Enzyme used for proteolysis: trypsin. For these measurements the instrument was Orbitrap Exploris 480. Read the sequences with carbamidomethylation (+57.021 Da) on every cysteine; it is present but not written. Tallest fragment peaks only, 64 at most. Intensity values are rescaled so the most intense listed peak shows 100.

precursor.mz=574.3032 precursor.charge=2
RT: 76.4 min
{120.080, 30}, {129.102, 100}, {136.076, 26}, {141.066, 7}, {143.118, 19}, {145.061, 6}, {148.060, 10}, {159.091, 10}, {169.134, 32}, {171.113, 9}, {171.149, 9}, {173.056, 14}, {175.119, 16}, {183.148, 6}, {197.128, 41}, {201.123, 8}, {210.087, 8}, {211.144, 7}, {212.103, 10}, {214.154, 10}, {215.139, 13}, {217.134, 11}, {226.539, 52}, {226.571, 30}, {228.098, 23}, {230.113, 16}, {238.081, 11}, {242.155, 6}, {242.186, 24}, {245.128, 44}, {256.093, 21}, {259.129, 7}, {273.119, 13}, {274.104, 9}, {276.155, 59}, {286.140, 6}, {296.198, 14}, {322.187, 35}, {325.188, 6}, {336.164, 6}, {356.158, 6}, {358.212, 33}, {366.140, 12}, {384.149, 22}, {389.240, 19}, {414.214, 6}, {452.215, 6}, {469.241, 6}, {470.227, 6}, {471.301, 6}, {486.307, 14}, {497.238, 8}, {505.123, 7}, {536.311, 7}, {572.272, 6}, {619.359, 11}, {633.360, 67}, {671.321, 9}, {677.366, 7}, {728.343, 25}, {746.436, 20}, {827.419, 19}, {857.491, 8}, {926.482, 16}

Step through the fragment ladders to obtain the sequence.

At charge 2+, a precursor m/z of 574.3032 gives a neutral mass of 1146.592 Da.

y ions in order from the C-terminus, measured from water plus a proton (19.018):
y1 148.060: +129.042 = E
y2 276.155: +128.095 = K
y3 389.240: +113.085 = L/I
y4 536.311: +147.071 = F
y5 633.360: +97.049 = P
y6 746.436: +113.076 = L/I
Between the last y ion and the whole peptide (MH+): 401.16 = a gap that this step does not resolve

b-ion ladder, read starting at the N-terminus, from a single proton (1.007):
b2 173.056: +172.049 = a gap (could be D + G, in either order)
b3 274.104: +101.048 = T

Between the cleavages of b 274.104 and y 746.436, by the precursor mass: 128.07 = Q

From these steps alone: <172.049>TQLPFLKE. I and L are not distinguished.

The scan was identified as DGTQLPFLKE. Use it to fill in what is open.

172.049 Da is DG, whose residues add up to 172.048.
Calculated mass 1146.592 Da; observed 1146.592 Da.

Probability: 0.99
Assigned peaks:
imm. F: 120.080
a2: 145.061
y1: 148.060
b2: 173.056
b3-H2O: 256.093
y2-NH3: 259.129
b3: 274.104
y2: 276.155
internal-LPF: 358.212
b4-H2O: 384.149
y3: 389.240
internal-PFLK: 486.307
b5-H2O: 497.238
y4: 536.311
y5: 633.360
y6: 746.436
y7-NH3: 857.491